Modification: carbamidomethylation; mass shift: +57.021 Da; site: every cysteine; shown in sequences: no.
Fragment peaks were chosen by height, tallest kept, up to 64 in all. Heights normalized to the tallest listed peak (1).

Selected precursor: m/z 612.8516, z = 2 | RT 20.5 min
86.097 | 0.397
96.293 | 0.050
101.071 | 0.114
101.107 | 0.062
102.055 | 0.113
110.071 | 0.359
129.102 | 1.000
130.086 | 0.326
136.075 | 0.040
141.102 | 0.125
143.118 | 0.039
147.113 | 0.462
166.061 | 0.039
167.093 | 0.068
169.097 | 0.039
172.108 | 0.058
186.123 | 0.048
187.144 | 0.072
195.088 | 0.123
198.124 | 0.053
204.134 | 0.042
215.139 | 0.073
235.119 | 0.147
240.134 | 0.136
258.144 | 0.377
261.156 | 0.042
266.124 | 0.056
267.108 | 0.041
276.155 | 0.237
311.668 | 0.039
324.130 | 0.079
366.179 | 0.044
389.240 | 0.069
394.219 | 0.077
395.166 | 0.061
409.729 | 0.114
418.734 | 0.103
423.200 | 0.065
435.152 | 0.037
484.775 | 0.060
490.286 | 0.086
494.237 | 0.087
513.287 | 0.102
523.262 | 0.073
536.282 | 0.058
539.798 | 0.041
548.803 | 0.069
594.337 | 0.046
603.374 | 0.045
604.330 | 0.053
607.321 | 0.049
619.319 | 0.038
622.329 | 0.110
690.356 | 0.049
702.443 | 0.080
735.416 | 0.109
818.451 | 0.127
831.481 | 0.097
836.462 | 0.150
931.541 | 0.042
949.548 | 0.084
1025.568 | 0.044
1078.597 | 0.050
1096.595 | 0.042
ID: KAGHEVITIEK (confidence 99%)
Chemical formula: C54H93N15O17; Precursor error: +1.0 ppm; Bond coverage: 10 of 10; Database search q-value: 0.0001; From protein: Protein/nucleic acid deglycase 2 (yhbO, P45470); Organism: Escherichia coli; Observed mass: 1223.689 Da
Peak assignments: imm L/I at 86.097, a1 at 101.107, imm E at 102.055, imm H at 110.071, y1-18 at 129.102, y1-17 at 130.086, y1 at 147.113, int(GH-28) at 167.093, int(IT-28) at 187.144, int(GH) at 195.088, int(IT) at 215.139, b3-17 at 240.134, y2-18 at 258.144, int(AGH) at 266.124, int(HE) at 267.108, y2 at 276.155, b6^2 at 311.668, int(GHE) at 324.130, int(HEV) at 366.179, y3 at 389.240, b4 at 394.219, int(AGHE) at 395.166, b8-18^2 at 409.729, b8^2 at 418.734, int(GHEV) at 423.200, y8^2 at 484.775, y4 at 490.286, y9^2 at 513.287, b5 at 523.262, b10^2 at 539.798, y10^2 at 548.803, a6 at 594.337, y5 at 603.374, parent-17^2 at 604.330, b6 at 622.329, y6 at 702.443, b7 at 735.416, b8-18 at 818.451, y7 at 831.481, b8 at 836.462, b9-18 at 931.541, b9 at 949.548, y9 at 1025.568, b10 at 1078.597, y10 at 1096.595

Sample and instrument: Species sampled: Escherichia coli. The digestion used trypsin. Setup: Q Exactive, HCD.